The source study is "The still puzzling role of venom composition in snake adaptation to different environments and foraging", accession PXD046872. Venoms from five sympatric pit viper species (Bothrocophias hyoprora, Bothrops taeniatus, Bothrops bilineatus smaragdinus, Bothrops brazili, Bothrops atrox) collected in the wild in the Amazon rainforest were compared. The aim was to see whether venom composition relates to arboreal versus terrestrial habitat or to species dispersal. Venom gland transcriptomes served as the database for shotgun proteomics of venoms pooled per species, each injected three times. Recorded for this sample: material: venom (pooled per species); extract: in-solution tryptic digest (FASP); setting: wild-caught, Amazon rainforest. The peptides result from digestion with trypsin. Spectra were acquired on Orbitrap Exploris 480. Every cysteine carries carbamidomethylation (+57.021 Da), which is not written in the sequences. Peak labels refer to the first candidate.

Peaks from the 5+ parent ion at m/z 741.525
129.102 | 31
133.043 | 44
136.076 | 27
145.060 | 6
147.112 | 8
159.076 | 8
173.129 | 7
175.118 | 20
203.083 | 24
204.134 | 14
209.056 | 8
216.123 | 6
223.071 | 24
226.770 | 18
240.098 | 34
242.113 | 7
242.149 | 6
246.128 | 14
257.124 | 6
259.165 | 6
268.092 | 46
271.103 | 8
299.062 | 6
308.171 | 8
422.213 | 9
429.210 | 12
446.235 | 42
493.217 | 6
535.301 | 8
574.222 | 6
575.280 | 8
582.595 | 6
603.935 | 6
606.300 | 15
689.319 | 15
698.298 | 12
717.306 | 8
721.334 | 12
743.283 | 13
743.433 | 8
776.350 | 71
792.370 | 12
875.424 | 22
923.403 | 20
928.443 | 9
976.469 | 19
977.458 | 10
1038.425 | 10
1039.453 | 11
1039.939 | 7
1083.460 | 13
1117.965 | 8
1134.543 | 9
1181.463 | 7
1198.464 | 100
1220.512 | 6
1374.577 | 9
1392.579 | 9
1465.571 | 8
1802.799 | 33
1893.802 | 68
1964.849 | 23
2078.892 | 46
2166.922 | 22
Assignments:
175.118 y1
446.235 y4
575.280 y5
689.319 y6
776.350 y7
875.424 y8
976.469 y9
1134.543 y11
1181.463 y22(2+)
1374.577 y25(2+)
308.171 b3
422.213 b4
535.301 b5
1893.802 b17
1964.849 b18
2078.892 b19
1039.939 b19(2+)
1083.460 b20(2+)
429.210 y4-NH3
133.043 immonium C(cam)
Match: LGHNLGIHNDRDSCSCGANSCIMSATVSNEPSSR [0.99]
Theoretical neutral mass: 3702.5992 Da | Bonds covered: 17 of 33 | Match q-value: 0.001 | Specificity: one end was not made by the enzyme